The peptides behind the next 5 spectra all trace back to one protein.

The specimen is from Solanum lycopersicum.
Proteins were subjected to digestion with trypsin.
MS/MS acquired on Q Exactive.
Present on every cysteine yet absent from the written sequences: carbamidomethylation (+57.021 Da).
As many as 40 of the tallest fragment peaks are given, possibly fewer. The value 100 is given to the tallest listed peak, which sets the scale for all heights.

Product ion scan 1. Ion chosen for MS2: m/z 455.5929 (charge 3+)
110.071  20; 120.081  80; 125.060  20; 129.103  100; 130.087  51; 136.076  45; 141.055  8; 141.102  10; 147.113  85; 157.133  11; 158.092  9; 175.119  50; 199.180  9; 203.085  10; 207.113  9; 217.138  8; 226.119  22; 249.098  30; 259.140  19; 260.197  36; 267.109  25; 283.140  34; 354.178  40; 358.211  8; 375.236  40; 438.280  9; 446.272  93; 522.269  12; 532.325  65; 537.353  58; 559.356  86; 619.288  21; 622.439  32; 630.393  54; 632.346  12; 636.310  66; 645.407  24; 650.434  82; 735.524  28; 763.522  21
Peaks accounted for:
141.102  a2
158.092  y1-NH3
175.119  y1
226.119  b3
259.140  y2-NH3
283.140  b4
354.178  b5
358.211  y3-NH3
375.236  y3
446.272  y4
522.269  b7
559.356  y5
619.288  b8-NH3
630.393  y6
636.310  b8
Interpretation: APGGAPANVAIAVTR
Assignment confidence: almost certain

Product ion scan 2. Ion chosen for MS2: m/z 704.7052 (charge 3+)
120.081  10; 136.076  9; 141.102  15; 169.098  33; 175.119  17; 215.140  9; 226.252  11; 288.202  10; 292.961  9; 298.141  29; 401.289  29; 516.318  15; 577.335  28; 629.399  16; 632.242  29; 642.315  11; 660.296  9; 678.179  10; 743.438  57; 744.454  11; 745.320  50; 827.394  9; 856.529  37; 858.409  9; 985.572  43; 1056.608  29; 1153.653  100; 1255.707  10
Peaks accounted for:
141.102  int(PA-CO)
169.098  int(PA)
175.119  y1
215.140  int(LT)
288.202  y2
298.141  int(PAE)
401.289  y3
516.318  y4
577.335  y10(2+)
629.399  y5
632.242  b6
743.438  y6
745.320  b7
856.529  y7
858.409  b8
985.572  y8
1056.608  y9
1153.653  y10
Interpretation: NPSADM[Oxidation]LLTPAELNLDLIR
Assignment confidence: almost certain

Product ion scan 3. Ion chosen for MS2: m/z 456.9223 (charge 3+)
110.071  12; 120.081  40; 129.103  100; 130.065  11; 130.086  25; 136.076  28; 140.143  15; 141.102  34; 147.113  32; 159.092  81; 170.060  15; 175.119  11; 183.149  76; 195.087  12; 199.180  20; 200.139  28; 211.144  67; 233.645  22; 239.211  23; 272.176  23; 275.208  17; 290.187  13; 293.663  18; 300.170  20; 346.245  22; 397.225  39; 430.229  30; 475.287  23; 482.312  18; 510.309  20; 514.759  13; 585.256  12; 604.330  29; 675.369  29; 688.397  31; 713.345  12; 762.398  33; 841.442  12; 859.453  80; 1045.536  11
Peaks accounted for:
129.103  y1-H2O
130.086  y1-NH3
147.113  y1
159.092  Imm-W
183.149  a2
200.139  int(AK)
211.144  b2
272.176  int(LW-CO)
275.208  y2
293.663  y5-H2O(2+)
300.170  int(LW)
346.245  y3
397.225  int(PLW)
430.229  y8(2+)
475.287  y4
482.312  a4
510.309  b4
514.759  y9-NH3(2+)
585.256  int(PSAEEA)
604.330  y5
675.369  y6
762.398  y7
841.442  y8-H2O
859.453  y8
1045.536  y9
Interpretation: LPLWPSAEEAKK
Assignment confidence: almost certain

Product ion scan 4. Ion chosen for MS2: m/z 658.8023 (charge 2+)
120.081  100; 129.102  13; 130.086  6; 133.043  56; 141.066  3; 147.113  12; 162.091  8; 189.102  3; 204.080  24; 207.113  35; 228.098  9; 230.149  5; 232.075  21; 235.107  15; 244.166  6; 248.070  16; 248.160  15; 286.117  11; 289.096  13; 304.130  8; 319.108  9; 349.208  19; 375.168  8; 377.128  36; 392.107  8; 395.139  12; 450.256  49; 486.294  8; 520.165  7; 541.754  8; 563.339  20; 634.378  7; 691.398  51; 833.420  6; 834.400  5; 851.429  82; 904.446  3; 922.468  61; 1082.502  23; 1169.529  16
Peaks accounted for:
120.081  Imm-F
129.102  y1-H2O
130.086  y1-NH3
133.043  Imm-C(cam)
147.113  y1
204.080  int(CA-CO)
207.113  a2
230.149  y2-H2O
232.075  int(CA)
235.107  b2
248.070  int(SC)
248.160  y2
289.096  int(ACG)
319.108  int(SCA)
349.208  y3
377.128  b3-H2O
392.107  int(CAC)
395.139  b3
450.256  y4
541.754  y10(2+)
563.339  y5
634.378  y6
691.398  y7
833.420  y8-H2O
834.400  y8-NH3
851.429  y8
904.446  y9-H2O
922.468  y9
1082.502  y10
1169.529  y11
Interpretation: FSCACGAITTTK
Assignment confidence: almost certain

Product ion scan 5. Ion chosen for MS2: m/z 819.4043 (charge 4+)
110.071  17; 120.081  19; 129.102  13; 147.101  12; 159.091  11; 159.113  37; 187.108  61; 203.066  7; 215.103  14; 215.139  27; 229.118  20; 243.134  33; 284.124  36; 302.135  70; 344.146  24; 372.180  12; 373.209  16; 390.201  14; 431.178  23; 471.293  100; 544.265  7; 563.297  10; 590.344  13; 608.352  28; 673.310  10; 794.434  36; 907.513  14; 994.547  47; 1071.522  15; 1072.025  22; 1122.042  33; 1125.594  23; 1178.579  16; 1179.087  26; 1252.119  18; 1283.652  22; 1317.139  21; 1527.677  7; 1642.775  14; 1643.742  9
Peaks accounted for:
110.071  Imm-H
120.081  Imm-F
129.102  y1-H2O
159.091  Imm-W
159.113  a2
187.108  b2
203.066  int(SD)
215.103  int(DV)
215.139  int(LT)
229.118  int(VE)
243.134  int(EL)
284.124  b3-H2O
302.135  b3
344.146  int(DVE)
390.201  int(LEF)
431.178  int(SDVE)
471.293  y4
563.297  y9(2+)
608.352  y5
794.434  y6
907.513  y7
994.547  y8
1071.522  y19(2+)
1072.025  y19(2+)+i
1122.042  y20(2+)
1125.594  y9
1178.579  y21(2+)
1179.087  y21(2+)+i
1252.119  y22(2+)
1283.652  y11
Interpretation: VSDVELEFLTGSNKIDDESAMSLWHPNLK
Assignment confidence: almost certain

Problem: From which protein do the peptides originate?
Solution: Fructokinase-2 (FRK2, Q42896).

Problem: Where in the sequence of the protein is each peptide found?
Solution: APGGAPANVAIAVTR (40-54), NPSADMLLTPAELNLDLIR (116-134), LPLWPSAEEAKK (177-188), VSDVELEFLTGSNKIDDESAMSLWHPNLK (202-230), FSCACGAITTTK (296-307).

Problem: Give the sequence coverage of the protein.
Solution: 27% coverage, from 87 of 328 residues.